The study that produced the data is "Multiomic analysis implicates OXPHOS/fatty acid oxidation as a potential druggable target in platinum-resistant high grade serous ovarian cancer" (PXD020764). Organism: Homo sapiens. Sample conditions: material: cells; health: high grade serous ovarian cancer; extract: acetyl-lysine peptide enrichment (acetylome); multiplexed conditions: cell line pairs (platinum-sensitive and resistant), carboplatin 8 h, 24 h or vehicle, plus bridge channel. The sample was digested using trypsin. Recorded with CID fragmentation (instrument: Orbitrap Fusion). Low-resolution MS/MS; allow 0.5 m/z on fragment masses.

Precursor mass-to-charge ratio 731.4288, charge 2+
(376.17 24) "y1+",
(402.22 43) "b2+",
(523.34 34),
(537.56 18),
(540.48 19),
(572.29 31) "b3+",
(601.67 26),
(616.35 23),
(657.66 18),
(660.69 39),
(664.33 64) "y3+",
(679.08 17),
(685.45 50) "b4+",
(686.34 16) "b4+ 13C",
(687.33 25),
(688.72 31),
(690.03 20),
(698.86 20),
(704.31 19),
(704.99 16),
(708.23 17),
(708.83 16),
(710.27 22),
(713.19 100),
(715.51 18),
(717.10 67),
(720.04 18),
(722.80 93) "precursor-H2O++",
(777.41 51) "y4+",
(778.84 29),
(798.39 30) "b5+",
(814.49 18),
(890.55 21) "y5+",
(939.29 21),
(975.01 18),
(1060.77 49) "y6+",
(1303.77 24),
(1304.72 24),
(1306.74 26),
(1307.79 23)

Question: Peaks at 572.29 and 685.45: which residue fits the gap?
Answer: The distance between the peaks is 113.16, which fits the residue mass of leucine or isoleucine (L/I), 113.08.

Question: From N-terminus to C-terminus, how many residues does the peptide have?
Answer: Number of residues: 8.

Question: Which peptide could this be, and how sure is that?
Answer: [TMT6plex]-GDK[Acetyl]IIC[Carbamidomethyl]QK[TMT6plex] (0.99)

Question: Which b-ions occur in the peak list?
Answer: b2, b3, b4 and b5.

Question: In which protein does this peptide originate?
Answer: AT-rich interactive domain-containing protein 2 (ARID2, Q68CP9), residues 1239 to 1246.

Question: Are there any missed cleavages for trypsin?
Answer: No site was missed.